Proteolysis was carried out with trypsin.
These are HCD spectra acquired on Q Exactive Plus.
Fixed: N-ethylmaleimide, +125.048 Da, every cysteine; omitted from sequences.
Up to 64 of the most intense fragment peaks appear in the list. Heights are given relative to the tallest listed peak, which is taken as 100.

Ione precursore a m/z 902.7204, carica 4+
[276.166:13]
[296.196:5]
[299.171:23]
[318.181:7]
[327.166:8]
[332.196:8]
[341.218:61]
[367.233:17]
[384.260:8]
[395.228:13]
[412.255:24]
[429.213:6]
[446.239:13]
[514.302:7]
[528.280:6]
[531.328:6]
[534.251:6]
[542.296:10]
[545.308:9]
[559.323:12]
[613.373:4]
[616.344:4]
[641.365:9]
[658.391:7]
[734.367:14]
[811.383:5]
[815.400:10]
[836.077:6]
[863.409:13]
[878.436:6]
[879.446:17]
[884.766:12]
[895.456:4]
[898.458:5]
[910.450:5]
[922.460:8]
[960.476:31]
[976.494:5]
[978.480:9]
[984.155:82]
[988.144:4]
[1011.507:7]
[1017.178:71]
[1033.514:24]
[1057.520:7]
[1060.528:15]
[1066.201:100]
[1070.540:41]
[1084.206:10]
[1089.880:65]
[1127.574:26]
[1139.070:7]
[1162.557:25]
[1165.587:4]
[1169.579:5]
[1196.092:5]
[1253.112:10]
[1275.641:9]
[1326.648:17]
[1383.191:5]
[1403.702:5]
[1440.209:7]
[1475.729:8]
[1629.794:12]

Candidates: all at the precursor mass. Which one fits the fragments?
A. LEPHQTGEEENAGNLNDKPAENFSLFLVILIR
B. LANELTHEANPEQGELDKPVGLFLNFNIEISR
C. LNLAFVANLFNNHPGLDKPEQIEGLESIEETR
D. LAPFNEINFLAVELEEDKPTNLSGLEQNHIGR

C: LNLAFVANLFNNHPGLDKPEQIEGLESIEETR. Matching b and y ions: 1 for A, 2 for B, 33 for C and 2 for D.

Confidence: secure, 99%
Labelled peaks: 276.17 = y2+, 299.17 = internal NLA, 318.18 = internal AFV, 332.20 = internal LAF, 341.22 = b3+, 384.26 = a4+, 395.23 = b4-NH3+, 412.26 = b4+, 446.24 = internal NLAF, 531.33 = a5+, 534.25 = y4+, 542.30 = b5-NH3+, 559.32 = b5+, 641.37 = b6-NH3+, 658.39 = b6+, 734.37 = y6+, 815.40 = y14++, 863.41 = y7+, 879.45 = y15++, 884.77 = y23+++, 898.46 = parent-NH3++++, 922.46 = y24+++, 960.48 = y25+++, 976.49 = y8+, 984.16 = y26+++, 1017.18 = y27+++, 1033.51 = y9+, 1066.20 = y28+++, 1070.54 = y19++, 1089.88 = y29+++, 1127.57 = y30+++, 1139.07 = y20++, 1162.56 = y10+, 1165.59 = y31+++, 1196.09 = y21++, 1253.11 = y22++, 1275.64 = y11+, 1326.65 = y23++, 1383.19 = y24++, 1403.70 = y12+, 1440.21 = y25++, 1475.73 = y26++, 1629.79 = y14+